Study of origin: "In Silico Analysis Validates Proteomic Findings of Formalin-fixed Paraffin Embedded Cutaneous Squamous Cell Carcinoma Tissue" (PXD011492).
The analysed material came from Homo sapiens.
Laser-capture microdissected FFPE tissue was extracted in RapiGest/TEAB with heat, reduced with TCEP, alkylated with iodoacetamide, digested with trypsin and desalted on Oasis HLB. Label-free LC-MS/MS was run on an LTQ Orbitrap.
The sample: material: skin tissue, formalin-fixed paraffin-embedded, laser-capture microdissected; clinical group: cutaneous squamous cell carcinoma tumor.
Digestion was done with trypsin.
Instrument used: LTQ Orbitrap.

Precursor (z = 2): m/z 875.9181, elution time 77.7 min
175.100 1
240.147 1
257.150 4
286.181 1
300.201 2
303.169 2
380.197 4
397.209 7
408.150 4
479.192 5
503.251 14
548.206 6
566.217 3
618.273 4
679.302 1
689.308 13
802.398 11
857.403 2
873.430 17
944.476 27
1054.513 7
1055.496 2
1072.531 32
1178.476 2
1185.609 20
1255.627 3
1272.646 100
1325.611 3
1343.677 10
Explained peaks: {"y2 +QR": 303.169, "y4 +AE": 503.251, "y5 +D": 618.273, "y6 +A": 689.308, "y7 +I": 802.398, "y8 +A": 873.430, "y9 +A": 944.476, "y10 +Q": 1072.531, "y11 +L": 1185.609, "y12 +S": 1272.646, "y13 +A": 1343.677, "b3 +KQC(+47.98)": 408.150, "b4 +A": 479.192, "b5 +S": 566.217, "b6 +L": 679.302, "y10-H2O": 1054.513, "y10-NH3": 1055.496, "y12-NH3": 1255.627, "b5-H2O": 548.206}
Candidates:
* KQC(+47.98)ASLQAAIADAEQR, probability 70%